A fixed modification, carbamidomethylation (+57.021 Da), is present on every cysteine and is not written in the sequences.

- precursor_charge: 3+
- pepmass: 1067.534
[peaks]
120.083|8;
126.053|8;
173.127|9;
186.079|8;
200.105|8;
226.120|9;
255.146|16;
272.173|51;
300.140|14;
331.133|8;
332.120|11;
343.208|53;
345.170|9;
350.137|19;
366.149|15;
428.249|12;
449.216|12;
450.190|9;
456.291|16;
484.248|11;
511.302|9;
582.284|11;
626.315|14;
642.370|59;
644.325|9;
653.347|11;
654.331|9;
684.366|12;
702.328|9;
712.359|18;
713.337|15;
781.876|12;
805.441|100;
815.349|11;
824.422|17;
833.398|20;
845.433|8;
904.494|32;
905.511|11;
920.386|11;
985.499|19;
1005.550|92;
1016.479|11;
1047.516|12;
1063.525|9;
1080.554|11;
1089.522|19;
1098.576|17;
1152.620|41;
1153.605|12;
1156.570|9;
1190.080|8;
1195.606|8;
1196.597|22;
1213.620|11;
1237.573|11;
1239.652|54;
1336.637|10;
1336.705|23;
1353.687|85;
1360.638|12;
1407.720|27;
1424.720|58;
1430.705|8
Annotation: 272.173 [y2 +PR], 343.208 [y3 +A], 456.291 [y4 +I], 642.370 [y5 +W], 805.441 [y6 +Y], 904.494 [y7 +V], 1005.550 [y8 +T], 1152.620 [y9 +F], 1239.652 [y10 +S], 1353.687 [y11 +N], 1424.720 [y12 +A], 985.499 [b10], 1098.576 [b11 +I], 1213.620 [b12 +D], 781.876 [b15 2+ +FSD], 255.146 [y2-NH3], 1407.720 [y12-NH3], 626.315 [b6-NH3], 712.359 [b7-H2O], 713.337 [b7-NH3], 484.248 [b10-H2O 2+], 1080.554 [b11-H2O], 1195.606 [b12-H2O], 1196.597 [b12-NH3], 1430.705 [b14-NH3], 1016.479 [b20-NH3 2+], 1089.522 [b21-H2O 2+], 1190.080 [b23-NH3 2+], 350.137 [int. DFS], 449.216 [int. VYW], 120.083 [immonium F]
Shortlist:
1. QKTGLDSPTGIDFSDITANSFTVYWIAPR | 0.99
Mods: none; Formula: C145H218N36O46; Monoisotopic mass: 3199.5826 Da; Matched intensity: 71%; Cleavages seen: 15 of 28; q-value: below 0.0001; Order not fixed by the main ion series: Q1-G10, F13-D15, I16-T17, P28-R29

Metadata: The sample was obtained from Sus scrofa domesticus. Protein cleavage by trypsin. Measurements were performed with TripleTOF 5600 as the instrument.